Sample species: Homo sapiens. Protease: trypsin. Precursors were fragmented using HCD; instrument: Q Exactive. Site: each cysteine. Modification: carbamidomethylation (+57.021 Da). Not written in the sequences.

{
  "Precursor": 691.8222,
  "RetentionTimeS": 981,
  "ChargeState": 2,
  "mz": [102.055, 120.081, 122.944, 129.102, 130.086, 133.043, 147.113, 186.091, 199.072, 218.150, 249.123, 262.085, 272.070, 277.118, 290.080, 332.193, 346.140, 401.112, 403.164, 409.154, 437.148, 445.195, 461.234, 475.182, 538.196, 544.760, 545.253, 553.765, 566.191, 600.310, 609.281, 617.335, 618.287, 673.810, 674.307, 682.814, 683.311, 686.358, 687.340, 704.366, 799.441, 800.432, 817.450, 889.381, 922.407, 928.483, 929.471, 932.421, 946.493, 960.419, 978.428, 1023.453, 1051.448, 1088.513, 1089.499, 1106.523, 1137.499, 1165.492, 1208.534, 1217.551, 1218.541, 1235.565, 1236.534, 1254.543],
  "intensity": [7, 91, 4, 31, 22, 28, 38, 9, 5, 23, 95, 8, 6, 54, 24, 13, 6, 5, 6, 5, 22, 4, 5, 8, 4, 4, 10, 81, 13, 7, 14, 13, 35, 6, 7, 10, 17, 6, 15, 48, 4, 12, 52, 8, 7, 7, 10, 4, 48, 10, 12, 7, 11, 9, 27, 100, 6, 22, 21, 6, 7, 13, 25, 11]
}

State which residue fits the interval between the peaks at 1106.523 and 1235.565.
The interval measures 129.042 and matches glutamate (E), residue mass 129.043.

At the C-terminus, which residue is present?
Residue: lysine (K).

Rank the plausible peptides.
FECELSRENAK
Posterior probability: 0.99

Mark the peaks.
y1 = 147.113; y2 = 218.150; y3 = 332.193; y4 = 461.234; y5 = 617.335; y6 = 704.366; y7 = 817.450; y8 = 946.493; y9 = 1106.523; y9²⁺ = 553.765; y10 = 1235.565; y10²⁺ = 618.287; b2 = 277.118; b3 = 437.148; b4 = 566.191; b7 = 922.407; b8 = 1051.448; b9 = 1165.492; b10 = 1236.534; y1-H2O = 129.102; y1-NH3 = 130.086; y5-NH3 = 600.310; y6-H2O = 686.358; y6-NH3 = 687.340; y7-H2O = 799.441; y7-NH3 = 800.432; y8-H2O = 928.483; y8-NH3 = 929.471; y9-H2O = 1088.513; y9-NH3 = 1089.499; y9-H2O²⁺ = 544.760; y9-NH3²⁺ = 545.253; y10-H2O = 1217.551; y10-H2O²⁺ = 609.281; a2 = 249.123; a3 = 409.154; a4 = 538.196; a8 = 1023.453; a9 = 1137.499; a10 = 1208.534; precursor-H2O²⁺ = 682.814; precursor-NH3²⁺ = 683.311; internal-EC-CO = 262.085; internal-EC-H2O = 272.070; internal-EC = 290.080; internal-CEL = 403.164; immonium E = 102.055; immonium F = 120.081; immonium C(cam) = 133.043

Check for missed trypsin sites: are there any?
Count: 1. Location: after R7.

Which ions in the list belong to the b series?
b2, b3, b4, b7, b8, b9 and b10.

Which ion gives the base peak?
You are looking at y9 at m/z 1106.523, which corresponds to the last 9 residues (CELSRENAK), charge 1+.

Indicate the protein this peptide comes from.
Titin (TTN, Q8WZ42), residues 13320 to 13330.